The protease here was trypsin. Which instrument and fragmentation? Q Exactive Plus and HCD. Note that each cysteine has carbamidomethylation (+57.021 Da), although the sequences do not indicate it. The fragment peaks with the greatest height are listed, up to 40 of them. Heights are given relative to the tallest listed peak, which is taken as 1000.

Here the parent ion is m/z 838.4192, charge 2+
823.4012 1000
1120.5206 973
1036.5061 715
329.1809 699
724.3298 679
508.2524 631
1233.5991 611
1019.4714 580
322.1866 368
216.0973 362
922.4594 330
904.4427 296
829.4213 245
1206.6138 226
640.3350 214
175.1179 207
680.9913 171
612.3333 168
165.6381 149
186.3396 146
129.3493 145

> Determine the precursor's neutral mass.
It comes to 1674.824 Da, via (m/z − 1.00728) × 2.

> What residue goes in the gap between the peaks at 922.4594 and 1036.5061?
Delta = 114.0467; match: asparagine (N) (residue mass 114.0429).

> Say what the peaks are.
y_1 175.1179, y_2 322.1866, y_4 508.2524, y_6 724.3298, y_7 823.4012, y_8 922.4594, y_9 1036.5061, y_11 1206.6138, b_6 640.3350, y_8-H2O 904.4427, y_9-NH3 1019.4714, a_6 612.3333, prec-H2O++ 829.4213

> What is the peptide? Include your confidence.
[Gln->pyro-Glu]-QKETGLNVVTDGEFR, probability 99%